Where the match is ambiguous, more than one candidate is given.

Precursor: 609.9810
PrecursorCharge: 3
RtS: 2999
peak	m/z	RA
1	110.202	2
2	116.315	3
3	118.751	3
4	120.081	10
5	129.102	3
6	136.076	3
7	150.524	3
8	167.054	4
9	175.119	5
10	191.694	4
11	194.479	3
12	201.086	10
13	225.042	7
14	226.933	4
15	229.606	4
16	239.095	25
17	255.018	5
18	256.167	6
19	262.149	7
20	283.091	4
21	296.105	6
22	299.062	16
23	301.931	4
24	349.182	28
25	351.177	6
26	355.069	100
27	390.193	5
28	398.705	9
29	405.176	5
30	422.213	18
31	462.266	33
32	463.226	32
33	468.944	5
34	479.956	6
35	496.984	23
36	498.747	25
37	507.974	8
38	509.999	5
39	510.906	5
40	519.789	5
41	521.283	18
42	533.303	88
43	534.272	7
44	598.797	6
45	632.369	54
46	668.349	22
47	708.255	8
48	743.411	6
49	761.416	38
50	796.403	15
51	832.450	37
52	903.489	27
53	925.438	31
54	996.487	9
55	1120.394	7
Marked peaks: y1 +R = 175.119, y2 +S = 262.149, y3 +S = 349.182, y4 +L = 462.266, y5 +A = 533.303, y6 +V = 632.369, y7 +E = 761.416, y8 +A = 832.450, y9 +A = 903.489, b3 +NVH = 351.177, b4 +A = 422.213, b5 +V = 521.283, b6 +F = 668.349, b7 +Q = 796.403, b7++ = 398.705, b8 +E = 925.438, b8++ = 463.226, b9 +A = 996.487, b9++ = 498.747, b10++ +A = 534.272, b11++ +E = 598.797, y7-H2O = 743.411, b7-NH3++ = 390.193, int(EA) = 201.086, int(FQE) = 405.176, imm(F) = 120.081
Candidates:
1. NVHAVFQEAAEVALSSR, probability 99%
Modified residues: none
Mass error: -3.5 ppm
Intensity explained: 66%
Bond coverage: 14 of 16
Measured neutral mass: 1826.921 Da
Residues the ladder does not order: N1-H3

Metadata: This one is from Homo sapiens. MS/MS fragmentation: HCD.